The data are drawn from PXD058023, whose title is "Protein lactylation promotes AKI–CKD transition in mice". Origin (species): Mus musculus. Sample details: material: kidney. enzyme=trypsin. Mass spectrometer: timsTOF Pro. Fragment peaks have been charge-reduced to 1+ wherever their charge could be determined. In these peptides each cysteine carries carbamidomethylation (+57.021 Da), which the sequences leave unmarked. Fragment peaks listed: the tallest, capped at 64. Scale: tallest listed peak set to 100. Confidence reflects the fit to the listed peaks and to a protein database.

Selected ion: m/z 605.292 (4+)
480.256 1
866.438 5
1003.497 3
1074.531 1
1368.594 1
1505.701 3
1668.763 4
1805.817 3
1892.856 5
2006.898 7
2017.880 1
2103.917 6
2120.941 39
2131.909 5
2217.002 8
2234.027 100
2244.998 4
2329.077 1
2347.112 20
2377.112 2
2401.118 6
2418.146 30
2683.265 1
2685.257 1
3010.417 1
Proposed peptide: ALLNNSHYYHMAHGK(+86.04)DFASR
P(correct): 0.85
Close rivals: n/a
Modifications: hydroxyisobutyrylation on K15; Molecular formula: C107H156N32O31S; Monoisotopic mass: 2417.1335 Da; Intensity explained: 91%; Bond coverage: 12 of 19; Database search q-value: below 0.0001; Source protein: Dihydrolipoyl dehydrogenase, mitochondrial (Dld, O08749); Observed mass: 2417.139 Da; Order not shown by the fragments: Y9-M11, G14-D16, F17-R20
Assignments:
480.256,y4
866.438,y7
1003.497,y8
1074.531,y9
1505.701,y12
1668.763,y13
1805.817,y14
1892.856,y15
2006.898,y16
2103.917,y17-NH3
2120.941,y17
2217.002,y18-NH3
2234.027,y18
2347.112,y19
2418.146,p